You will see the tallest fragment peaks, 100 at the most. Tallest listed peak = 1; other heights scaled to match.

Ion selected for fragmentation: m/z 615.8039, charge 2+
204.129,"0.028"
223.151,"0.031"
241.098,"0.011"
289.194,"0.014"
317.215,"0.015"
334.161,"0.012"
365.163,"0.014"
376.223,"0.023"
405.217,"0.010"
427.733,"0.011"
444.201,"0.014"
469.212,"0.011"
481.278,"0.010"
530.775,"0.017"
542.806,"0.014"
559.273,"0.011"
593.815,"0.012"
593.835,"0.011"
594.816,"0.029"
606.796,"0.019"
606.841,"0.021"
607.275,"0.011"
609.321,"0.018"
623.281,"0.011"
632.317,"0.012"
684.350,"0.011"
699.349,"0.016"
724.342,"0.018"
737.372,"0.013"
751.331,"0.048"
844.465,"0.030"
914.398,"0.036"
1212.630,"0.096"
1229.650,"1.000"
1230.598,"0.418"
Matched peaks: 204.129 y(2), 317.215 y(3), 609.321 y(5), 737.372 y(6), 751.331 b(6), 914.398 b(7), 223.151 a(2), 606.796 precursor-H2O++, 1230.598 precursor
Best candidate: HIENQEYLGK, 0.90
Elemental formula: C54H83N15O18
Calculated monoisotopic mass: 1229.6041 Da

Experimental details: Proteolytic enzyme: trypsin.